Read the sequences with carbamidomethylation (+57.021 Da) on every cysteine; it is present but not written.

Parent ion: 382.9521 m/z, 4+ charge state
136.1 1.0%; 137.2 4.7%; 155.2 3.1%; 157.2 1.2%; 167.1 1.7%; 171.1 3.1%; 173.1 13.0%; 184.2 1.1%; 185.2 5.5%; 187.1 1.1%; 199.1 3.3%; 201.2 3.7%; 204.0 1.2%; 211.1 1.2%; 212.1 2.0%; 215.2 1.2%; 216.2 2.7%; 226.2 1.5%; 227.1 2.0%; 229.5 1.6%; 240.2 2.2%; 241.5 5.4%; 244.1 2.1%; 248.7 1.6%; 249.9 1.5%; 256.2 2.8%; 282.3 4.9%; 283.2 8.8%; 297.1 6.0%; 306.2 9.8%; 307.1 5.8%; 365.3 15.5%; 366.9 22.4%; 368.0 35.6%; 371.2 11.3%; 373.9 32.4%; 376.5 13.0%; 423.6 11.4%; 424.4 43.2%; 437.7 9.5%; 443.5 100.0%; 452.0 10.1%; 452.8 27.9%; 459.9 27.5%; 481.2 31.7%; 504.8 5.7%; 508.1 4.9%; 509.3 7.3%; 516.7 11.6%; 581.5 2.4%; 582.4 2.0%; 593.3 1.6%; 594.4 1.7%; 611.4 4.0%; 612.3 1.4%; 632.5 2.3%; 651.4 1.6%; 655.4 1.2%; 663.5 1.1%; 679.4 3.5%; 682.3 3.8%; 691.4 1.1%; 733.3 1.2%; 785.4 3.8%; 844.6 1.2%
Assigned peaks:
y6 2+ 424.4
y5 2+ 368.0
y11 3+ 481.2
y7 2+ 459.9
a2 173.1
b5 2+ 306.2
y10-H2O 3+ 437.7
y6 3+ 283.2
y1 185.2
b5 611.4
b6 682.3
b2 201.2
b5 iso1 612.3
Interpretation: SLR[Label:13C(6)15N(4)]DEALEM[Oxidation]HK[Label:13C(6)15N(2)]R[Label:13C(6)15N(4)]
Confidence: 99%
Could also be: none close
Modifications: a heavy SILAC label on R3, oxidation on M9, a heavy SILAC label on K11 and a heavy SILAC label on R12
Elemental formula: C43[13C]18H105N11[15N]10O21S
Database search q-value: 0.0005
Protein: NADP-dependent malic enzyme, malate dehydrogenase (maeB, A0A0H3K8Z1)
Residues: 2-13
Observed mass: 1527.779 Da

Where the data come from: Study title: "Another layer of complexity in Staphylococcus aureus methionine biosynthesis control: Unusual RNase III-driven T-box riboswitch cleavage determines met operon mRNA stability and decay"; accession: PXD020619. The sample analysed here came from Staphylococcus aureus subsp. aureus str. Newman. Sample conditions: strain: Newman; material: cells; medium: chemically defined medium without methionine; treatment: methionine addition after methionine deprivation; dose: 10 mM methionine. Digestion enzyme: trypsin. Low-resolution MS/MS; allow 0.5 m/z on fragment masses.